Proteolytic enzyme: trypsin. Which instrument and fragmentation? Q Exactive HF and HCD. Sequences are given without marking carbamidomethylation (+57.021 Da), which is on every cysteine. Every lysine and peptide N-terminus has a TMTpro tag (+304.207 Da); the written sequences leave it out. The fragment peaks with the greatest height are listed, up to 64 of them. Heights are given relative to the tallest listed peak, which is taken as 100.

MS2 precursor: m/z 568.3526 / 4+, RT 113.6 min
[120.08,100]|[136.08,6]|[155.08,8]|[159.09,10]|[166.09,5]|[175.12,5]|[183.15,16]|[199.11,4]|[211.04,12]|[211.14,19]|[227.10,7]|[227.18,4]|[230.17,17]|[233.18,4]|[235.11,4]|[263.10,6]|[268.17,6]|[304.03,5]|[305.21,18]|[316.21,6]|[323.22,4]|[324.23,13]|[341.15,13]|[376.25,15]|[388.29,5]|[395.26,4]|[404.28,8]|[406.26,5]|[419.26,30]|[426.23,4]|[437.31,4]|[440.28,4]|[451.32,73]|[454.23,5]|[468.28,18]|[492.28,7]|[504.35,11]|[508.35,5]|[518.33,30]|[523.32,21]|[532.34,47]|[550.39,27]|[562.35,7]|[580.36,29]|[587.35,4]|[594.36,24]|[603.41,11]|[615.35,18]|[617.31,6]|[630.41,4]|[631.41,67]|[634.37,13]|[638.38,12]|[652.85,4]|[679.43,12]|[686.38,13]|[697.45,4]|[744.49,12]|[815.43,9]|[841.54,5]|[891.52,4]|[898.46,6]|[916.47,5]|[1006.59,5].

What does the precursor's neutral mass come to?
Mass (neutral) 2269.381 Da, computed as (m/z − 1.00728) × 4.

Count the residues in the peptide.
It contains 15 residues.

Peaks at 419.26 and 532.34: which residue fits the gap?
With a residue mass of 113.08, leucine or isoleucine (L/I) matches the gap of 113.08.

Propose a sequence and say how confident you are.
NLVPLLLAPENLVEK
Estimated probability: 90%

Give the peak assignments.
tag ion: 305.21
PLL internal: 324.23
PEN internal: 341.15
LLAP internal: 395.26
b1: 419.26
PLLL internal: 437.31
y1: 451.32
PENL internal: 454.23
a2: 504.35
PLLLA internal: 508.35
b2: 532.34
y2-H2O: 562.35
y2: 580.36
a3: 603.41
b3: 631.41
y3: 679.43
b5: 841.54

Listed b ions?
b1, b2, b3 and b5.